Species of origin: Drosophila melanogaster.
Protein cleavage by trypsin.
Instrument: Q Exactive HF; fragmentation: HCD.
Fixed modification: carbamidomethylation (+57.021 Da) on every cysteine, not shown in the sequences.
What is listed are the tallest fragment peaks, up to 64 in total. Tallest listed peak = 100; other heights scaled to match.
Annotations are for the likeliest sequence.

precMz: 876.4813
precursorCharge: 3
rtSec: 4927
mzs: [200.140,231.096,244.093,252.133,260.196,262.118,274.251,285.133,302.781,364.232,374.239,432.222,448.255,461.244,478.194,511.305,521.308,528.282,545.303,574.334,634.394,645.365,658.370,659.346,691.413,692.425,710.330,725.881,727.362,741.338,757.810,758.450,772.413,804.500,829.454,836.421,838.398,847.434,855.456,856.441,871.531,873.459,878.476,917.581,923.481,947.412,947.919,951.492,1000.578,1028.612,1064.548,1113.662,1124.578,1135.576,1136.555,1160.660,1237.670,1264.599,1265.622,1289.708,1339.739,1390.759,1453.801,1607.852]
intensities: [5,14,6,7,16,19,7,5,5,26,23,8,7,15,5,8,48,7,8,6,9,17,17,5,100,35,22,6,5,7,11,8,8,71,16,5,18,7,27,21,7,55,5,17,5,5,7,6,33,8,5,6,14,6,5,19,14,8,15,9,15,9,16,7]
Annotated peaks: 231.096: internal TE; 244.093: internal DQ; 252.133: internal PPG; 260.196: y2; 262.118: internal FN; 285.133: internal HF; 364.232: b3; 374.239: y3; 432.222: internal GIFN; 511.305: b4; 521.308: y4; 634.394: y5; 645.365: y11++; 658.370: b5; 691.413: y6; 725.881: b13-NH3++; 772.413: b6; 804.500: y7; 829.454: y15++; 855.456: b7-H2O; 856.441: b7-NH3; 873.459: b7; 917.581: y8; 1028.612: y9-NH3; 1124.578: b10; 1160.660: y10; 1237.670: b11; 1289.708: y11; 1390.759: y12
ID: ILHFFNTPPGLTEDQLIGIFNIK
Certainty: 0.99
Mods: none
Formula: C125H191N29O33
Precursor mass error: +2.3 ppm
Intensity explained: 65%
From protein: Smooth, isoform T (sm, A0A0B4K7I2)
Position in protein: 440-462
Order taken from the database: I1-H3, P9-G10, D14-Q15, I22-K23